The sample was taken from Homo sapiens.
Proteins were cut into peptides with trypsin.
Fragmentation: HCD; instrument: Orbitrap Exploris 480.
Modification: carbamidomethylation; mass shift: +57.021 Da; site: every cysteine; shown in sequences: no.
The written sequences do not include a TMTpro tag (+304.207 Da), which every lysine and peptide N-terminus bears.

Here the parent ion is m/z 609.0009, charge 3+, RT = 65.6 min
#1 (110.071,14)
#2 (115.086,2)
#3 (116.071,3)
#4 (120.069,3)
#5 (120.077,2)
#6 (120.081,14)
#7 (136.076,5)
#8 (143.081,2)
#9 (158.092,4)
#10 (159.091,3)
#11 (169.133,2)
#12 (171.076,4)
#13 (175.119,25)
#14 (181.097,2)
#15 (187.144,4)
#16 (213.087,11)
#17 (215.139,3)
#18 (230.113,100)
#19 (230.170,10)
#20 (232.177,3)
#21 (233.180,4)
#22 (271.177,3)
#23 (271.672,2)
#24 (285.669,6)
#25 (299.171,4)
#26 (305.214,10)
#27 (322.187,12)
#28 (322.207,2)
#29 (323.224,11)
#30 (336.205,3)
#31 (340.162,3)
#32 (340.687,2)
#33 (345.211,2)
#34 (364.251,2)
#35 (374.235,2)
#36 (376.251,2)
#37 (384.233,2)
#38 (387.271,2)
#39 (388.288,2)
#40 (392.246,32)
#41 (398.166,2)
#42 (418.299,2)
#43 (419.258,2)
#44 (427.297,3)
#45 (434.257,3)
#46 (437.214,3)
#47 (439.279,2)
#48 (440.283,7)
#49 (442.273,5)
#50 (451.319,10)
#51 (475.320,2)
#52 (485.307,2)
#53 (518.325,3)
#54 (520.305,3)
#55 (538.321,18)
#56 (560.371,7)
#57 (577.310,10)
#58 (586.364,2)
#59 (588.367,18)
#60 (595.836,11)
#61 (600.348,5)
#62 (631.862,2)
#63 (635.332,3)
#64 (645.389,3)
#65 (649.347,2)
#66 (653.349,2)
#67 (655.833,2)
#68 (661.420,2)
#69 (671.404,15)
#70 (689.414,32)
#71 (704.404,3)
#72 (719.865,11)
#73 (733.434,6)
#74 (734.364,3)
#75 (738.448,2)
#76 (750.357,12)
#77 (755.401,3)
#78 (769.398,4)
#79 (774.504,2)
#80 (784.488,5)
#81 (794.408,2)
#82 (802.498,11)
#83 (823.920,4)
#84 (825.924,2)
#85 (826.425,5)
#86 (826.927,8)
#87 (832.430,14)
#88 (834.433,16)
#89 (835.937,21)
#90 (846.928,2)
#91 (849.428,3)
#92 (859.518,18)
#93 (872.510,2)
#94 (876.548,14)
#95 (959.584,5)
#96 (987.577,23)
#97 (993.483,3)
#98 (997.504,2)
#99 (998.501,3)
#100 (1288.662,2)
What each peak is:
mz,ion
175.119,y1 +R
387.271,y3 +VI
586.364,y5 +AQ
733.434,y6 +F
538.321,y9²⁺ +VSR
595.836,y10²⁺ +D
653.349,y11²⁺ +D
392.246,b1 +S
520.305,b2 +Q
635.332,b3 +D
750.357,b4 +D
849.428,b5 +V
655.833,b9²⁺
719.865,b10²⁺ +Q
769.398,b11²⁺ +V
158.092,y1-NH3
271.177,y2-NH3
872.510,y7-NH3
1288.662,y11-NH3
364.251,a1
299.171,AQV internal
120.081,imm(F)
305.214,tag ion
Ranking:
1. SQDDVSRFAQVIR (confidence 99%)
Mass error: -0.3 ppm; Bond coverage: 11 of 12; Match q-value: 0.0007; Neutral mass: 1823.981 Da; Order not shown by the fragments: S6-R7